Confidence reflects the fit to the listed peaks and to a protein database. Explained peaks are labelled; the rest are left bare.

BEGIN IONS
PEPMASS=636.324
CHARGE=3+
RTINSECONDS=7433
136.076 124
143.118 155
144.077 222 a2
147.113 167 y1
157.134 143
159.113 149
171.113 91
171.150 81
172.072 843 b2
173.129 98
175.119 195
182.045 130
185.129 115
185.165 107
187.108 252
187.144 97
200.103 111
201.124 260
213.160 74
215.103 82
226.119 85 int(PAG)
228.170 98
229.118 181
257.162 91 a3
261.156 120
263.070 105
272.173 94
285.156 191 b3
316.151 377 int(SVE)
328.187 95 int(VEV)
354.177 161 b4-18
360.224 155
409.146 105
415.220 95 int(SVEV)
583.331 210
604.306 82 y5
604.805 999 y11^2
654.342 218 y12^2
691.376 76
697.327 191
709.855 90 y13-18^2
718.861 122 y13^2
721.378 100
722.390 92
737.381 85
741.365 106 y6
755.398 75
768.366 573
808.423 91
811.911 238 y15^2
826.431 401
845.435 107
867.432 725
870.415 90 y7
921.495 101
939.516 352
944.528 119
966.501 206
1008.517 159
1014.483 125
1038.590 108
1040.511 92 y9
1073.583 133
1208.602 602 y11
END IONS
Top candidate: (cam)-GGISVEVPAGLEHNQSQK (confidence 0.70); or other (confidence 0.30)
Precursor neutral mass: 1905.950 Da

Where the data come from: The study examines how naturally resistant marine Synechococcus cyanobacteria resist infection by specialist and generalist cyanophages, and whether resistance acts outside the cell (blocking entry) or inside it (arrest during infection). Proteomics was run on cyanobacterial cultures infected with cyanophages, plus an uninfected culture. Sample details: organism: Synechococcus; treatment: cyanophage infection. The enzyme used for digestion was trypsin. Spectra were acquired by HCD fragmentation; the instrument was Q Exactive.